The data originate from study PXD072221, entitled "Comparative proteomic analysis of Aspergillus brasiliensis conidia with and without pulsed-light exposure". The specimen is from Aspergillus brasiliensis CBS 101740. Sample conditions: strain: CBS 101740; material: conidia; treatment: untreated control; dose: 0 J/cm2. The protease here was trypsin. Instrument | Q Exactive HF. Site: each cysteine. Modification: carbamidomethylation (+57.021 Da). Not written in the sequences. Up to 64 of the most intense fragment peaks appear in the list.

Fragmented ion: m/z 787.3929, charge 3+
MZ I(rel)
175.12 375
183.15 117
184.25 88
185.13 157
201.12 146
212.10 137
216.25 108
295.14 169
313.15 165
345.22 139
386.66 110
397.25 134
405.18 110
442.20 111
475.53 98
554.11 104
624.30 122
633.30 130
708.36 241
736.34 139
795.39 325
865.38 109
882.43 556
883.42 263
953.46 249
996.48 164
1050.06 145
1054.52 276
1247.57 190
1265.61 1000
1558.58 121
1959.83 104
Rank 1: LAFQEFM[+15.9949]IVPNTASSFSEGLR (firm, 99%)
Mass error: +2.1 ppm | Matched intensity: 71% | From protein: Enolase (ASPBRDRAFT_129036, A0A1L9UGE4) | Species: Aspergillus brasiliensis | Precursor neutral mass: 2359.157 Da | Order not fixed by the main ion series: L1-A2, F3-M7, P10-N11, F16-E18, G19-L20
Peak annotations: y1 175.12 | b2 185.13 | int(PN) 212.10 | int(PNT-H2O) 295.14 | int(PNT) 313.15 | y3 345.22 | y12-H2O²⁺ 624.30 | y12²⁺ 633.30 | y6 708.36 | y7 795.39 | b7-H2O 865.38 | y8 882.43 | b7 883.42 | y9 953.46 | b8 996.48 | y10 1054.52 | y12 1265.61